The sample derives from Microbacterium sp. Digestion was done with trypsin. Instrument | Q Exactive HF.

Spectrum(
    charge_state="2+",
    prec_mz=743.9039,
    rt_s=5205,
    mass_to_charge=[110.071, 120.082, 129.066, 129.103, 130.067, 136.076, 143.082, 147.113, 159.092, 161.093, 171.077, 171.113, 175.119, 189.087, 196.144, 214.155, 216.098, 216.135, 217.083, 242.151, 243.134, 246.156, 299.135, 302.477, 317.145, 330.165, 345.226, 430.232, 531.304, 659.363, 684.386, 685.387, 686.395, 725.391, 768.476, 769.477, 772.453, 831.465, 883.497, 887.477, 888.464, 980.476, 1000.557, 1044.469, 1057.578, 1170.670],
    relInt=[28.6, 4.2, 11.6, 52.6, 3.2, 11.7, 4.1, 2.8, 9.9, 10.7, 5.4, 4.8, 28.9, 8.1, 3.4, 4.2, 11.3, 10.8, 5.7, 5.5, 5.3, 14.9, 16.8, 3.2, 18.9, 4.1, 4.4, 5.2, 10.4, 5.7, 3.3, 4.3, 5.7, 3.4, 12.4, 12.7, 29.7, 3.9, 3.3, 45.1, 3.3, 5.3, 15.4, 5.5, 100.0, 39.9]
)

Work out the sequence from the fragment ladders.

In neutral form, the 2+ precursor at m/z 743.9039 has a mass of 1485.793 Da.

y series, read from the C-terminus, starting from water plus a proton (19.018):
y1 175.119: +156.101 = R
y2 246.156: +71.037 = A
y3 345.226: +99.070 = V
y4 531.304: +186.078 = W
y5 659.363: +128.059 = Q
y6 772.453: +113.090 = L/I
y7 887.477: +115.024 = D
y8 1000.557: +113.080 = L/I
y9 1057.578: +57.021 = G
y10 1170.670: +113.092 = L/I
How far from the last y ion to MH+? 316.13 = maybe C(+57.02) + R; order not shown

Series: b; read from: N-terminus; start: a proton (1.007):
b2 189.087: +188.080 = maybe G + M, or S + T; order not shown
b3 317.145: +128.058 = Q
b4 430.232: +113.087 = L/I

These singly charged ions give only part of the sequence: <188.080>QLGLDLQWVAR. Mass does not tell L from I, so L stands for either.

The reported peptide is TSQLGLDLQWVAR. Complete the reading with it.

188.080 Da is TS, whose residues add up to 188.080.
Its calculated mass is 1485.794 Da, and the precursor gives 1485.793.

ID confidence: very strong, 99%
Fragment ions: [(159.092, "imm. W"), (161.093, "a2"), (171.077, "b2-H2O"), (171.113, "internal-LG"), (175.119, "y1"), (189.087, "b2"), (214.155, "internal-QL-CO"), (216.098, "internal-SQ"), (242.151, "internal-QL"), (246.156, "y2"), (299.135, "b3-H2O"), (317.145, "b3"), (345.226, "y3"), (430.232, "b4"), (531.304, "y4"), (659.363, "y5"), (684.386, "y12-H2O^2"), (772.453, "y6"), (887.477, "y7"), (1000.557, "y8"), (1057.578, "y9"), (1170.670, "y10")]